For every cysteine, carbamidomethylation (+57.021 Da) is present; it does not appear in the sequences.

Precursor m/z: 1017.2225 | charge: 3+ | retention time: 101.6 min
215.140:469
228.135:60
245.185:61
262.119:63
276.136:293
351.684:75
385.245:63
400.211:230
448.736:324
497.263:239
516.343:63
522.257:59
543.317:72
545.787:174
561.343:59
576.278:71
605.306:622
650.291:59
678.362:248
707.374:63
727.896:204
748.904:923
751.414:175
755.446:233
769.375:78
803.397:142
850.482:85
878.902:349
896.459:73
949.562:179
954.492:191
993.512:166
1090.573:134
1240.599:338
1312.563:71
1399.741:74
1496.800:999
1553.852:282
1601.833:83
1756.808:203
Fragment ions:
y(6): 543.317
internal PPPAVV: 561.343
b(8): 605.306
y(16)^2+: 748.904
b(11): 896.459
b(12): 993.512
b(13): 1090.573
y(15): 1399.741
y(16): 1496.800
b(18): 1553.852
Top candidate: APPGGPGAPPPPPPPAVVPPSAVTTDGKPATAAL
ID confidence: low
Next best: PAPGGPGAPPPPPPPAVVPPSAVTTDGKPATAAL [very low]
Two adjacent residues could be the other way round.
Precursor neutral mass: 3048.646 Da

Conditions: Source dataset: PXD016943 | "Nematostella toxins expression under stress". Source species: Nematostella vectensis. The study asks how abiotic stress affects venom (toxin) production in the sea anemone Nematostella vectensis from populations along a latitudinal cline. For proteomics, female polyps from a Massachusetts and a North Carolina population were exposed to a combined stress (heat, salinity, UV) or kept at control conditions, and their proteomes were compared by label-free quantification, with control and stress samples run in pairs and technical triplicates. Digestion protease: trypsin. Data were collected with HCD fragmentation on Q Exactive.